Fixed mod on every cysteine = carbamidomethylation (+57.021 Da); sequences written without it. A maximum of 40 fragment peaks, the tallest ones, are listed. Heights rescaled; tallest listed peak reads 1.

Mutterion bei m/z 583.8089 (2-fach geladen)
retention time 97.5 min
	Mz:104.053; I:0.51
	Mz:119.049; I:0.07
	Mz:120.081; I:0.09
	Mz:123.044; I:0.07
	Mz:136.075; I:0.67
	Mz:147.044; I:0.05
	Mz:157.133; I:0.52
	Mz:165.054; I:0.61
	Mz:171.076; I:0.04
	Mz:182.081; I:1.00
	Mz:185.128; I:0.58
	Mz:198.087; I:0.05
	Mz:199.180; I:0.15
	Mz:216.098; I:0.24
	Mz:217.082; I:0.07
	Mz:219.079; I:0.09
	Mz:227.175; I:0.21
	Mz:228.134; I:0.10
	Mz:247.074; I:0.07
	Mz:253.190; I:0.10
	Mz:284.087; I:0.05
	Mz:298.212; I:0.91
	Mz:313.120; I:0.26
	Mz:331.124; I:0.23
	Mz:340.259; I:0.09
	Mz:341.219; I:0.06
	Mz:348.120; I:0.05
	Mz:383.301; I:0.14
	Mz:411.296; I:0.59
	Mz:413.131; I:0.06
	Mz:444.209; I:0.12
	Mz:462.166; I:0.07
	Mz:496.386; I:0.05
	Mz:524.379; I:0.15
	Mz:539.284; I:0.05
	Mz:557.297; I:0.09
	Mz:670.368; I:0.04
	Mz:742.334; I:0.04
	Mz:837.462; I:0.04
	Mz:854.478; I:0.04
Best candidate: AIILLNTDMY
Confidence: very strong
Close rivals: none close
PTMs: none; Elemental formula: C53H87N11O16S; Precursor error: -1.8 ppm; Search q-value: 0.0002; Neutral mass: 1165.603 Da; Order not fixed by the main ion series: A1-I2, N6-D8
Peak identities: y1 182.081, b3 298.212, immonium Y 136.075, b4 411.296, b2 185.128, a2 157.133, immonium M 104.053, y2 313.120, int NT 216.098, int NTD 331.124, int II 227.175, b5 524.379, int II-CO 199.180, a4 383.301, int LNTD 444.209, int LN 228.134, int IIL 340.259, int DM-CO 219.079, int DM 247.074, int NTDM 462.166, int TD 217.082, int LLN 341.219, int NT-H2O 198.087, a5 496.386, int TDM 348.120

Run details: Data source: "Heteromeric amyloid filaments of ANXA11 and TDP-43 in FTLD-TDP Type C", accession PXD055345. Material from Homo sapiens was analysed. Sarkosyl-insoluble filaments were extracted from cortex of individuals with FTLD-TDP Type C and analysed by chymotryptic peptide mass spectrometry. The aim was to identify the proteins that make up the filaments, including ANXA11 together with TDP-43. Runs are STAGE-tip peptide fractions from two individuals. Sample conditions: material: prefrontal cortex, sarkosyl-insoluble filament extract; clinical group: FTLD-TDP type C; extract: sarkosyl-insoluble, chymotrypsin digest; fraction: 4. Digestion enzyme: chymotrypsin. MS instrument: Q Exactive Plus | fragmentation: HCD.